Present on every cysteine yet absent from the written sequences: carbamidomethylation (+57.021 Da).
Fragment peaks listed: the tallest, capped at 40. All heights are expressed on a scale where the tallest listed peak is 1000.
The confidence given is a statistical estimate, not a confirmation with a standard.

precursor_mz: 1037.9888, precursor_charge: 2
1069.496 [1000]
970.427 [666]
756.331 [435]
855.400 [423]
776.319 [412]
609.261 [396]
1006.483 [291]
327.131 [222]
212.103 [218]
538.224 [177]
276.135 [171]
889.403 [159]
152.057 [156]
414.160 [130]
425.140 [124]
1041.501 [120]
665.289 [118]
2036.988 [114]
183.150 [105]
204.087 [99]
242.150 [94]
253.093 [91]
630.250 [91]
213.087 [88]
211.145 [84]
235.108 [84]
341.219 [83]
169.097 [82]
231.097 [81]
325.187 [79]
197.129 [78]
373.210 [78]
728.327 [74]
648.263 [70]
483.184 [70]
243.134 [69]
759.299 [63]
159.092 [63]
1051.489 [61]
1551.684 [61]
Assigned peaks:
1006.483  y9
253.093  b2
425.140  b4
538.224  b5
609.261  b6
756.331  b7
855.400  b8
970.427  b9
1069.496  b10
341.219  y3-18
1051.489  b10-18
1551.684  b15-18
1041.501  a10
197.129  internal-VP
212.103  internal-PN
235.108  internal-SF
242.150  internal-QI
276.135  internal-FQ
327.131  internal-PND
414.160  internal-PNDS
648.263  internal-PNDSSF
Matches:
1. DHGDLAFVDVPNDSSFQIV [good]
Monoisotopic mass: 2073.9643 Da
Precursor mass error: -0.6 ppm
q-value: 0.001
Taxon: Mus musculus
Peptide ends: one end was not made by the enzyme

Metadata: Material from Mus musculus was analysed. Conditions of this sample: strain: NOD; material: pancreatic islets. enzyme=trypsin. Acquired on timsTOF. The software merged each recognised isotope cluster into one peak at charge 1.